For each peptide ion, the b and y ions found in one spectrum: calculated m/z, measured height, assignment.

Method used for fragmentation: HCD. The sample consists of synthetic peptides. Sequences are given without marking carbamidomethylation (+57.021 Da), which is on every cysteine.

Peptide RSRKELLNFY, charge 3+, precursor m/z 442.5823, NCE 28
182.081 ... 413 "y1", 329.150 ... 86 "y2", 329.193 ... 17 "b5^2", 385.735 ... 29 "b6^2", 442.277 ... 186 "b7^2", 499.299 ... 999 "b8^2", 572.833 ... 738 "b9^2", 770.463 ... 19 "b6"

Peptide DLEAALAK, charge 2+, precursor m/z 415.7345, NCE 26
147.113 ... 34 "y1", 201.639 ... 1 "y4^2", 218.150 ... 100 "y2", 229.118 ... 271 "b2", 301.679 ... 3 "y6^2", 331.234 ... 55 "y3", 358.161 ... 44 "b3", 358.221 ... 37 "y7^2", 402.271 ... 87 "y4", 429.198 ... 11 "b4"
473.308 ... 352 "y5", 500.235 ... 9 "b5", 602.351 ... 999 "y6", 613.319 ... 4 "b6", 684.356 ... 1 "b7", 715.435 ... 9 "y7"

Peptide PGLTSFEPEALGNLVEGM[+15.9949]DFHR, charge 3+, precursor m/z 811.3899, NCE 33
155.081 ... 674 "b2", 175.119 ... 327 "y1", 268.166 ... 382 "b3", 312.178 ... 167 "y2", 369.213 ... 285 "b4", 389.669 ... 114 "y6^2", 454.190 ... 112 "y7^2", 456.245 ... 110 "b5", 459.246 ... 354 "y3", 503.724 ... 129 "y8^2"
560.266 ... 85 "y9^2", 574.273 ... 126 "y4", 603.314 ... 118 "b6", 617.288 ... 63 "y10^2", 645.798 ... 69 "y11^2", 702.340 ... 45 "y12^2", 721.309 ... 61 "y5", 732.356 ... 722 "b7", 737.859 ... 74 "y13^2", 778.330 ... 622 "y6"
829.409 ... 39 "b8", 850.907 ... 341 "y15^2", 907.373 ... 999 "y7", 915.428 ... 74 "y16^2", 958.452 ... 232 "b9", 1006.441 ... 700 "y8", 1029.489 ... 421 "b10", 1032.478 ... 36 "y18^2", 1083.002 ... 46 "y19^2", 1119.525 ... 154 "y9"
1142.573 ... 87 "b11", 1199.594 ... 128 "b12", 1233.568 ... 74 "y10", 1290.590 ... 275 "y11", 1313.637 ... 288 "b13", 1403.674 ... 71 "y12", 1426.721 ... 37 "b14", 1474.711 ... 34 "y13", 1700.806 ... 42 "y15"

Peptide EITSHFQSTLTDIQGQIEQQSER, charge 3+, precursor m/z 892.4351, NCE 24
175.119 ... 91 "y1", 243.134 ... 49 "b2", 304.162 ... 66 "y2", 344.182 ... 11 "b3", 391.194 ... 296 "y3", 431.214 ... 29 "b4", 445.222 ... 40 "y7^2", 509.252 ... 36 "y8^2", 516.243 ... 36 "b9^2", 519.252 ... 246 "y4"
537.762 ... 88 "y9^2", 568.273 ... 22 "b5", 572.785 ... 95 "b10^2", 601.792 ... 207 "y10^2", 623.309 ... 84 "b11^2", 647.311 ... 325 "y5", 658.334 ... 64 "y11^2", 680.823 ... 552 "b12^2", 715.341 ... 56 "b6", 715.847 ... 25 "y12^2"
737.365 ... 134 "b13^2", 766.371 ... 32 "y13^2", 776.353 ... 867 "y6", 801.394 ... 128 "b14^2", 829.905 ... 113 "b15^2", 843.400 ... 190 "b7", 873.437 ... 18 "y15^2", 889.437 ... 518 "y7", 893.934 ... 151 "b16^2", 930.432 ... 97 "b8"
950.476 ... 160 "b17^2", 1014.997 ... 36 "b18^2", 1017.496 ... 182 "y8", 1031.479 ... 130 "b9", 1054.516 ... 8 "y18^2", 1074.517 ... 999 "y9", 1079.027 ... 17 "b19^2", 1123.046 ... 7 "y19^2", 1143.056 ... 39 "b20^2", 1144.563 ... 171 "b10"
1186.572 ... 83 "b21^2", 1202.576 ... 488 "y10", 1245.611 ... 95 "b11", 1315.660 ... 47 "y11", 1360.638 ... 353 "b12", 1430.687 ... 47 "y12", 1473.722 ... 237 "b13", 1531.735 ... 41 "y13", 1601.781 ... 80 "b14", 1644.819 ... 8 "y14"
1658.802 ... 32 "b15", 1786.861 ... 12 "b16"

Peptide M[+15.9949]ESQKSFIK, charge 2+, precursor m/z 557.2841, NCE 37
147.113 ... 999 "y1", 260.197 ... 313 "y2", 277.085 ... 244 "b2", 364.117 ... 58 "b3", 407.265 ... 84 "y3", 419.245 ... 58 "y7^2", 492.176 ... 75 "b4", 494.297 ... 258 "y4", 622.392 ... 164 "y5", 707.303 ... 102 "b6"
837.483 ... 294 "y7", 854.371 ... 97 "b7", 966.525 ... 70 "y8", 967.455 ... 57 "b8"

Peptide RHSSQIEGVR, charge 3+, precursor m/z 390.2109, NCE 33
147.587 ... 165 "b2^2", 175.119 ... 642 "y1", 191.103 ... 86 "b3^2", 294.167 ... 373 "b2", 298.649 ... 183 "b5^2", 331.209 ... 876 "y3", 460.251 ... 999 "y4", 468.231 ... 285 "b4", 573.336 ... 440 "y5", 596.290 ... 595 "b5"

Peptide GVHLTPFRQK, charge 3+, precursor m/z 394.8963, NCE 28
147.113 ... 142 "y1", 157.097 ... 141 "b2", 216.140 ... 23 "y3^2", 254.648 ... 47 "b5^2", 289.674 ... 16 "y4^2", 294.156 ... 470 "b3", 303.174 ... 92 "b6^2", 338.200 ... 880 "y5^2", 376.708 ... 93 "b7^2", 388.724 ... 332 "y6^2"
407.240 ... 141 "b4", 431.272 ... 140 "y3", 445.266 ... 253 "y7^2", 454.759 ... 54 "b8^2", 508.288 ... 220 "b5", 513.796 ... 999 "y8^2", 518.788 ... 74 "b9^2", 578.341 ... 218 "y4", 605.341 ... 40 "b6", 675.394 ... 713 "y5"
776.441 ... 350 "y6", 889.525 ... 117 "y7"

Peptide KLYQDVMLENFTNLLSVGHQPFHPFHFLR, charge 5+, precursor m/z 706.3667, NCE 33
175.119 ... 280 "y1", 218.139 ... 45 "y3^2", 242.186 ... 81 "b2", 267.158 ... 31 "b4^2", 286.669 ... 35 "y4^2", 288.203 ... 69 "y2", 324.671 ... 89 "b5^2", 360.203 ... 187 "y5^2", 374.205 ... 82 "b6^2", 405.250 ... 78 "b3"
408.729 ... 396 "y6^2", 435.271 ... 115 "y3", 439.726 ... 60 "b7^2", 477.259 ... 94 "y7^2", 496.268 ... 31 "b8^2", 507.262 ... 42 "y12^3", 533.308 ... 101 "b4", 560.789 ... 27 "b9^2", 569.295 ... 220 "y14^3", 572.330 ... 174 "y4"
599.319 ... 247 "y9^2", 606.990 ... 182 "y15^3", 617.810 ... 37 "b10^2", 644.685 ... 128 "y16^3", 648.335 ... 678 "b5", 663.349 ... 68 "y10^2", 682.699 ... 148 "y17^3", 691.345 ... 94 "b11^2", 716.381 ... 284 "y18^3", 731.878 ... 136 "y11^2"
747.404 ... 974 "b6", 760.389 ... 533 "y12^2", 765.404 ... 175 "y19^3", 803.419 ... 129 "y20^3", 809.923 ... 251 "y13^2", 816.452 ... 626 "y6", 846.433 ... 77 "y21^3", 853.439 ... 861 "y14^2", 878.444 ... 999 "b7", 909.981 ... 679 "y15^2"
953.510 ... 136 "y7", 966.523 ... 216 "y16^2", 991.528 ... 294 "b8", 1023.545 ... 251 "y17^2", 1074.068 ... 217 "y18^2", 1120.571 ... 109 "b9", 1197.632 ... 410 "y9", 1234.614 ... 98 "b10", 1325.688 ... 87 "y22^2", 1325.690 ... 87 "y10"

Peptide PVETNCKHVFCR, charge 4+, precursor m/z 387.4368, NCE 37
175.119 ... 999 "y1", 197.128 ... 377 "b2", 326.171 ... 130 "b3", 335.150 ... 253 "y2", 359.676 ... 376 "y5^2", 423.724 ... 145 "y6^2", 482.218 ... 842 "y3", 503.739 ... 138 "y7^2", 581.286 ... 654 "y4", 718.345 ... 789 "y5"
846.440 ... 171 "y6"

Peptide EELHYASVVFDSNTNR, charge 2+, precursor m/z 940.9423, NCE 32
175.119 ... 107 "y1", 259.092 ... 145 "b2", 289.162 ... 35 "y2", 390.210 ... 40 "y3", 504.252 ... 36 "y4", 509.235 ... 567 "b4", 591.284 ... 647 "y5", 672.299 ... 293 "b5", 706.311 ... 117 "y6", 743.336 ... 183 "b6"
746.341 ... 28 "b13^2", 755.358 ... 276 "y13^2", 811.900 ... 29 "y14^2", 830.368 ... 65 "b7", 853.380 ... 303 "y7", 929.436 ... 34 "b8", 952.448 ... 431 "y8", 1028.505 ... 43 "b9", 1051.517 ... 234 "y9", 1138.549 ... 566 "y10"
1209.586 ... 999 "y11", 1290.600 ... 16 "b11", 1372.649 ... 767 "y12", 1509.708 ... 76 "y13"

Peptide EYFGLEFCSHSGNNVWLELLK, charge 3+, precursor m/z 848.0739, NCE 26
147.113 ... 28 "y1", 260.197 ... 41 "y2", 293.113 ... 239 "b2", 748.896 ... 44 "y13^2", 801.487 ... 100 "y6", 828.912 ... 223 "y14^2", 900.555 ... 33 "y7", 902.446 ... 546 "y15^2", 966.967 ... 771 "y16^2", 1023.509 ... 261 "y17^2"
1052.020 ... 999 "y18^2", 1125.554 ... 861 "y19^2", 1272.695 ... 115 "y11"

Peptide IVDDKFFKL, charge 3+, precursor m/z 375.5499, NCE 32
132.102 ... 629 "y1", 213.160 ... 185 "b2", 260.197 ... 999 "y2", 328.187 ... 44 "b3", 341.718 ... 130 "y5^2", 399.231 ... 184 "y6^2", 407.265 ... 433 "y3", 456.745 ... 248 "y7^2", 554.334 ... 420 "y4", 682.429 ... 257 "y5"
797.456 ... 254 "y6", 912.483 ... 409 "y7"

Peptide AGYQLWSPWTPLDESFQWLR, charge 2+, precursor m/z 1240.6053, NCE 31
129.066 ... 35 "b2", 175.119 ... 200 "y1", 288.203 ... 56 "y2", 292.129 ... 590 "b3", 420.188 ... 360 "b4", 474.282 ... 130 "y3", 533.272 ... 369 "b5", 719.351 ... 194 "b6", 806.383 ... 300 "b7", 836.441 ... 238 "y6"
965.484 ... 578 "y7", 1080.511 ... 51 "y8", 1190.563 ... 40 "b10", 1290.648 ... 999 "y10", 1391.695 ... 330 "y11", 1577.775 ... 111 "y12", 1674.828 ... 833 "y13", 1761.859 ... 264 "y14", 1947.939 ... 55 "y15"

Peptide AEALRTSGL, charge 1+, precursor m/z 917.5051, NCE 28
201.087 ... 61 "b2", 272.124 ... 171 "b3", 385.208 ... 55 "b4", 541.309 ... 294 "b5", 642.357 ... 98 "b6", 717.425 ... 999 "y7", 729.389 ... 51 "b7", 786.410 ... 72 "b8"